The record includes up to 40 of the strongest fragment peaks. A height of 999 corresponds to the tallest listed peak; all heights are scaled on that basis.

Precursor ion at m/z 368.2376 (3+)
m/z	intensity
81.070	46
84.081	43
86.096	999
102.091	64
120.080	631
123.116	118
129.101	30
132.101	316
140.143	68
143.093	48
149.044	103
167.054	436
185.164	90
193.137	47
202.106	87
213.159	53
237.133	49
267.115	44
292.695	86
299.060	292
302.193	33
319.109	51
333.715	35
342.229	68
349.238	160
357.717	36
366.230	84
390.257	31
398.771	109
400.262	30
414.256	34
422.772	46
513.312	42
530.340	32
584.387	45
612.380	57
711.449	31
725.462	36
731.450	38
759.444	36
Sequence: REKVVLVFL
Estimated probability: 0.70
Runners-up: another sequence or form, 0.30
Neutral mass: 1101.691 Da
Peak labels:
86.10	L/I immonium
120.08	F immonium
132.10	y1
185.16	internal VL-CO
612.38	b5
213.16	internal VL
584.39	a5
84.08	K-NH3 immonium
513.31	b4
725.46	b6

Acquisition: The biological material was derived from Homo sapiens. Immunopeptidomes of renal cell carcinoma tumours from 13 patients were profiled to find tumour-specific HLA class I ligands and neoantigens. Patient exome sequencing gave personalised protein databases. Peptides were identified by database search and de novo sequencing, and each tumour's peptides were fractionated and run as a fraction series. Sample details: material: kidney tumour tissue; clinical group: renal cell carcinoma; extract: HLA class I immunopeptides (W6/32 immunoprecipitation); fraction: 8. No enzymatic digestion preceded the measurement of these peptides. Instrument | Q Exactive HF.